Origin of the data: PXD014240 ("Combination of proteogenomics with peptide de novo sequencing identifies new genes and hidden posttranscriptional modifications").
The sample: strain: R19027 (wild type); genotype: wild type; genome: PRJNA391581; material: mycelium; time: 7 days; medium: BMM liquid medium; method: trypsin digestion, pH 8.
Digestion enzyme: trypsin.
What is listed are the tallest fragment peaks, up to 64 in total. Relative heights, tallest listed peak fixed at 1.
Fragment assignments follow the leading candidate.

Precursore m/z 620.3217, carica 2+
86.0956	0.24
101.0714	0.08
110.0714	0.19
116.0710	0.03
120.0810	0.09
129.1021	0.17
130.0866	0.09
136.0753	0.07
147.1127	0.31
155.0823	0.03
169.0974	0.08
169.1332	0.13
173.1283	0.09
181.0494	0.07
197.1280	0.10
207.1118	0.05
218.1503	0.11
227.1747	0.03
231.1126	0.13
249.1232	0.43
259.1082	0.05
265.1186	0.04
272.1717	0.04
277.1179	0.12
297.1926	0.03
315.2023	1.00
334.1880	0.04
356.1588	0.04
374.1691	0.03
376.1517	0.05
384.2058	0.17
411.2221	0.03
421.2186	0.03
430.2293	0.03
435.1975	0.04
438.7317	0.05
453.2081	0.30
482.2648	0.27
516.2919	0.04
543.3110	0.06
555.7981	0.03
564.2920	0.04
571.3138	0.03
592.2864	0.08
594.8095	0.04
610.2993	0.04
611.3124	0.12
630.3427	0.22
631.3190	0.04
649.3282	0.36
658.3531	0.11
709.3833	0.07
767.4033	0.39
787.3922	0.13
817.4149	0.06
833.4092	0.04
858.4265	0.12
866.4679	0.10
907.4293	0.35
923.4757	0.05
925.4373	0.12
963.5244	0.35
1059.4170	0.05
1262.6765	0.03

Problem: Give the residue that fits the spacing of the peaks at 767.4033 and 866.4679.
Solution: Subtraction gives 99.0646, which matches the residue mass of valine (V) (99.0684).

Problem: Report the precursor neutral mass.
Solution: 1238.629 Da, where the mass equals 2 times (m/z − 1.00728).

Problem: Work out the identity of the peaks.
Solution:
147.1127 y1
218.1503 y2
315.2023 y3
430.2293 y4
543.3110 y5
630.3427 y6
767.4033 y7
384.2058 y7++
866.4679 y8
963.5244 y9
482.2648 y9++
555.7981 y10++
277.1179 b2
374.1691 b3
610.2993 b5
925.4373 b8
129.1021 y1-H2O
130.0866 y1-NH3
297.1926 y3-H2O
259.1082 b2-H2O
356.1588 b3-H2O
592.2864 b5-H2O
907.4293 b8-H2O
249.1232 a2
611.3124 precursor-H2O++
169.0974 int PA
169.1332 int PV-CO
197.1280 int PV
334.1880 int PVH
421.2186 int PVHS
453.2081 int HSID
649.3282 int PVHSID
86.0956 imm. L/I
110.0714 imm. H
120.0810 imm. F

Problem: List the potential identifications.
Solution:
- EFPVHSIDPAK	0.99